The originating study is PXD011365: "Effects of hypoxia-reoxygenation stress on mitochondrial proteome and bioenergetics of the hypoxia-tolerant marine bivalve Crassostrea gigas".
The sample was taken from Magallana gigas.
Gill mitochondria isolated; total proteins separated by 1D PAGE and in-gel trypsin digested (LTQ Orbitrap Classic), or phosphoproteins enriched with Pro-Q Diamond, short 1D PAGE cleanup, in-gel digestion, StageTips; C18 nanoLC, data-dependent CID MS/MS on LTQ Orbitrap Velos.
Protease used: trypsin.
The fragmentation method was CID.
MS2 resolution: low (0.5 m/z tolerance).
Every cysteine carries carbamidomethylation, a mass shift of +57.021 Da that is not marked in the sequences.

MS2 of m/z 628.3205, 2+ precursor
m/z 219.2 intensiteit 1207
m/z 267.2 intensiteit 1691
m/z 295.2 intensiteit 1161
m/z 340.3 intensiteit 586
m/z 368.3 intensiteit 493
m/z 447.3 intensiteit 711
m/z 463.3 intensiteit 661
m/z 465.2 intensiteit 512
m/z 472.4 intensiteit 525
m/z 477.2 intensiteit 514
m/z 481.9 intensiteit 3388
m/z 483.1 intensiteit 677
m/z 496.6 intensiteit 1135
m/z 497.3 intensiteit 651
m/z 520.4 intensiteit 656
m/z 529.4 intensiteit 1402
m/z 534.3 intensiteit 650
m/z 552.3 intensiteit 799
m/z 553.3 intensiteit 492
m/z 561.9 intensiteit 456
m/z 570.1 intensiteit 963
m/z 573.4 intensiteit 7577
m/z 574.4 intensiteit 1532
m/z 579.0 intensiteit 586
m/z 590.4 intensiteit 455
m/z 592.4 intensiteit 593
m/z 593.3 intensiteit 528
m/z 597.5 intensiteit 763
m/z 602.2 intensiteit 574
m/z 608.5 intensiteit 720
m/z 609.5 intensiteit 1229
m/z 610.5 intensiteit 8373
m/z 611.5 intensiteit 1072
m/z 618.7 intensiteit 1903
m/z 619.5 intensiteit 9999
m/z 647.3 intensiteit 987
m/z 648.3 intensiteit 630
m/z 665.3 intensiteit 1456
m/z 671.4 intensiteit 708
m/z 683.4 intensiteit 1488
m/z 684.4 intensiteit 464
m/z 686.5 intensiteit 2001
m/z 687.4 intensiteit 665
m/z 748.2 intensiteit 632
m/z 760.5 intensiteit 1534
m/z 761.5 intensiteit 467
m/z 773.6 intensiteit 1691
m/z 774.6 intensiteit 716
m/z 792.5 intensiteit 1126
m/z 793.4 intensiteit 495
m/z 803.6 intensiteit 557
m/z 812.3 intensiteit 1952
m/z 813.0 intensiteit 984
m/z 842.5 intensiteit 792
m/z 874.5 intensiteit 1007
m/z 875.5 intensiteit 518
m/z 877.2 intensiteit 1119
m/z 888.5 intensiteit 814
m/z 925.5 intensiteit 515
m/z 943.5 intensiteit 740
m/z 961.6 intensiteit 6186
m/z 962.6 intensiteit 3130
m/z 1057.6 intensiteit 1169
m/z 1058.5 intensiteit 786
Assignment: YMSTSLPVTTR, probability 99%
Mods: none | Molecular formula: C54H90N14O18S | Monoisotopic mass: 1254.6278 Da | Error: -1.1 ppm | Backbone bonds with an ion: 5 of 10 | Measured neutral mass: 1254.626 Da
Peak assignments: a2 267.2; b2 295.2; b4-H2O 465.2; b5-H2O 552.3; y5 573.4; y5 iso1 574.4; p-H2O++ 619.5; b6-H2O 665.3; b6 683.4; b6 iso1 684.4; y6 686.5; y6 iso1 687.4; y7 773.6; y7 iso1 774.6; y8 874.5; y8 iso1 875.5; y9-H2O 943.5; y9 961.6; y9 iso1 962.6